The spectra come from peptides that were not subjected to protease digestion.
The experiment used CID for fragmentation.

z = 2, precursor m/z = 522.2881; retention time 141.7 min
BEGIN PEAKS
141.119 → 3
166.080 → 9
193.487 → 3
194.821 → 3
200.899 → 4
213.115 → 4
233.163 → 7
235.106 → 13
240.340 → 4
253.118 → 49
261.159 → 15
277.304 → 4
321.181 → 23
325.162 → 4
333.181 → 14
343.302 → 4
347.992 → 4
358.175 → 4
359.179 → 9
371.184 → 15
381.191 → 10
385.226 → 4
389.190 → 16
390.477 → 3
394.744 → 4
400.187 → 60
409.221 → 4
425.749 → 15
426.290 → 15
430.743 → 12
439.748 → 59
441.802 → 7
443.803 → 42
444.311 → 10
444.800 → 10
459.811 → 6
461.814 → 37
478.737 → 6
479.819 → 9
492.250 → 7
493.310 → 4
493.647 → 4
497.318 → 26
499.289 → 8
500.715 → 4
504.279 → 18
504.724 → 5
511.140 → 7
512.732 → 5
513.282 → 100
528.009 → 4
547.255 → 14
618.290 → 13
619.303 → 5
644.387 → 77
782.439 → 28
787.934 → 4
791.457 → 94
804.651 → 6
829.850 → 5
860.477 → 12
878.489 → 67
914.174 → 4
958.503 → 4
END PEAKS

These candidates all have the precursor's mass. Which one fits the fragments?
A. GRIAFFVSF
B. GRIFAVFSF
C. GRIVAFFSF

Best fit: C
Matching b and y ions: 4 for A, 6 for B and 9 for C.

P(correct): 0.99
Fragment assignments: 235.106 [y2-H2O+], 253.118 [y2+], 400.187 [y3+], 430.743 [b8-H2O++], 439.748 [b8++], 497.318 [b5+], 513.282 [p-H2O++], 547.255 [y4+], 618.290 [y5+], 644.387 [b6+], 791.457 [b7+], 860.477 [b8-H2O+], 878.489 [b8+]